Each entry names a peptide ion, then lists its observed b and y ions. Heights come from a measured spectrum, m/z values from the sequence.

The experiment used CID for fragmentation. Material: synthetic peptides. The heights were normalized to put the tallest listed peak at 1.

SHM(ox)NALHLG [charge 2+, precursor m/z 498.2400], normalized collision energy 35
189.123|0.07 = y2
225.098|0.23 = b2
326.182|0.11 = y3
372.134|0.13 = b3
404.182|1.00 = b7(2+)
439.266|0.10 = y4
454.724|0.18 = y8(2+)
460.724|0.93 = b8(2+)
486.177|0.10 = b4
510.303|0.02 = y5
557.214|0.07 = b5
624.346|0.10 = y6
670.298|0.23 = b6
771.382|0.34 = y7
807.357|0.11 = b7

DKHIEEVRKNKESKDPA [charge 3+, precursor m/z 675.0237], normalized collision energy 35
244.129|0.02 = b2
302.135|0.04 = y3
381.188|0.02 = b3
430.230|0.01 = y4
494.272|0.06 = b4
504.267|0.02 = b8(2+)
517.262|0.01 = y5
568.315|0.03 = b9(2+)
586.823|0.04 = y10(2+)
623.315|0.05 = b5
636.357|0.54 = y11(2+)
646.304|0.07 = y6
689.383|0.03 = b11(2+)
700.878|0.08 = y12(2+)
752.357|0.07 = b6
753.905|0.01 = b12(2+)
765.400|0.12 = y13(2+)
774.399|0.01 = y7
797.421|0.39 = b13(2+)
821.942|0.22 = y14(2+)
851.426|0.02 = b7
861.468|0.26 = b14(2+)
888.442|0.03 = y8
890.471|0.59 = y15(2+)
918.982|1.00 = b15(2+)
967.508|0.01 = b16(2+)
1007.527|0.03 = b8
1016.537|0.01 = y9
1593.834|0.02 = b13

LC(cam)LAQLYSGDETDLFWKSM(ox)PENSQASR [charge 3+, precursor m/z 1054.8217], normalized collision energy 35
387.206|0.04 = b3
458.243|0.04 = b4
548.279|0.01 = y5
586.302|0.06 = b5
662.322|0.02 = y6
699.386|0.12 = b6
718.833|0.08 = y12(2+)
792.367|0.06 = y13(2+)
848.909|0.08 = y14(2+)
862.449|0.09 = b7
888.417|0.18 = y8
906.423|0.03 = y15(2+)
949.481|0.07 = b8
1006.503|0.02 = b9
1020.990|0.02 = b17(2+)
1035.452|0.02 = y9
1078.981|0.02 = y18(2+)
1107.492|0.38 = y19(2+)
1121.530|0.02 = b10
1122.484|0.08 = y10
1138.024|0.05 = b19(2+)
1151.008|0.71 = y20(2+)
1232.540|1.00 = y21(2+)
1250.579|0.01 = y11
1289.082|0.48 = y22(2+)
1308.093|0.02 = b22(2+)
1353.111|0.34 = y23(2+)
1388.630|0.37 = y24(2+)
1415.639|0.01 = b24(2+)
1436.659|0.06 = y12
1445.172|0.35 = y25(2+)
1466.647|0.02 = b13
1696.811|0.01 = y14
1726.799|0.03 = b15

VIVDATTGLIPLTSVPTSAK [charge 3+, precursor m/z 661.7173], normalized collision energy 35
213.160|0.03 = b2
305.182|0.02 = y3
312.228|0.03 = b3
345.195|0.01 = y7(2+)
395.719|0.02 = y8(2+)
427.255|0.03 = b4
452.261|0.02 = y9(2+)
498.292|0.04 = b5
500.787|1.00 = y10(2+)
503.282|0.26 = y5
557.329|0.08 = y11(2+)
599.340|0.06 = b6
602.351|0.10 = y6
613.871|0.05 = y12(2+)
642.382|0.08 = y13(2+)
689.383|0.17 = y7
692.906|0.01 = y14(2+)
743.430|0.04 = y15(2+)
757.409|0.02 = b8
778.948|0.03 = y16(2+)
790.430|0.18 = y8
836.462|0.06 = y17(2+)
870.493|0.18 = b9
885.996|0.17 = y18(2+)
903.515|0.03 = y9
942.538|0.02 = y19(2+)
983.577|0.30 = b10
1000.567|0.23 = y10
1080.630|0.02 = b11
1193.714|0.01 = b12

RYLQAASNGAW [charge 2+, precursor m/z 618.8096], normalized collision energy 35
205.097|0.24 = y1
276.134|0.05 = y2
320.172|0.02 = b2
333.156|0.04 = y3
433.256|0.11 = b3
447.199|0.05 = y4
452.735|0.03 = b8(2+)
481.246|0.26 = b9(2+)
516.765|0.48 = b10(2+)
534.231|0.32 = y5
561.314|0.21 = b4
605.268|0.09 = y6
632.352|0.19 = b5
676.305|0.13 = y7
703.389|0.53 = b6
790.421|0.20 = b7
804.363|0.12 = y8
904.464|0.14 = b8
917.448|0.02 = y9
961.485|0.11 = b9
1032.522|1.00 = b10

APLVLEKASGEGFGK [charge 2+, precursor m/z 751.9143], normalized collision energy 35
282.181|0.15 = b3
351.203|0.09 = y3
381.250|0.25 = b4
408.224|0.38 = y4
440.730|0.02 = y9(2+)
455.274|0.02 = b9(2+)
494.334|0.21 = b5
505.251|0.01 = y10(2+)
537.267|0.08 = y5
548.306|0.02 = b11(2+)
561.793|0.06 = y11(2+)
576.817|0.02 = b12(2+)
594.288|0.40 = y6
611.327|0.39 = y12(2+)
623.376|0.38 = b6
650.351|0.01 = b13(2+)
667.869|0.26 = y13(2+)
678.862|0.05 = b14(2+)
681.320|0.60 = y7
716.396|0.54 = y14(2+)
822.508|0.29 = b8
880.452|0.81 = y9
909.540|0.19 = b9
966.562|0.05 = b10
1009.495|0.79 = y10
1095.604|0.25 = b11
1122.579|1.00 = y11
1152.626|0.05 = b12
1221.647|0.29 = y12
1299.694|0.16 = b13
1334.731|0.11 = y13
1356.716|0.06 = b14

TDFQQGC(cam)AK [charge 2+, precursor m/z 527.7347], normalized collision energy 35
217.082|0.23 = b2
218.150|0.08 = y2
346.163|0.06 = y6(2+)
364.150|0.17 = b3
378.181|0.10 = y3
419.697|1.00 = y7(2+)
435.202|0.61 = y4
477.211|0.07 = y8(2+)
492.209|0.19 = b4
563.261|0.60 = y5
620.267|0.23 = b5
677.289|0.04 = b6
691.319|0.44 = y6
837.320|0.06 = b7
838.388|0.65 = y7
908.357|0.10 = b8
953.415|0.03 = y8

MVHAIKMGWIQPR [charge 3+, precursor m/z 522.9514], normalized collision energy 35
231.116|0.07 = b2
272.172|0.04 = y2
350.200|0.07 = y5(2+)
368.175|0.18 = b3
400.230|0.11 = y3
439.212|0.07 = b4
444.231|0.11 = y7(2+)
508.279|0.14 = y8(2+)
513.314|0.21 = y4
552.296|0.07 = b5
564.821|0.21 = y9(2+)
584.312|0.04 = b10(2+)
600.340|0.68 = y10(2+)
648.341|0.04 = b11(2+)
668.869|1.00 = y11(2+)
699.394|0.04 = y5
718.403|0.14 = y12(2+)
756.415|0.11 = y6
811.432|0.07 = b7
887.456|0.07 = y7

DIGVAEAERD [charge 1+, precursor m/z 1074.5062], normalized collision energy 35
490.226|0.06 = y4
846.395|0.03 = y8
941.469|0.13 = b9
959.479|1.00 = y9

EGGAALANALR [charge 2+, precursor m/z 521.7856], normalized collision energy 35
175.119|0.08 = y1
288.203|0.11 = y2
315.130|0.05 = b4
359.240|0.10 = y3
386.167|0.09 = b5
428.754|0.02 = y9(2+)
457.264|0.02 = y10(2+)
473.283|0.36 = y4
499.251|0.23 = b6
544.320|1.00 = y5
570.288|0.08 = b7
657.404|0.57 = y6
684.331|0.02 = b8
728.441|0.28 = y7
755.368|0.02 = b9
799.478|0.03 = y8
856.500|0.02 = y9
868.452|0.05 = b10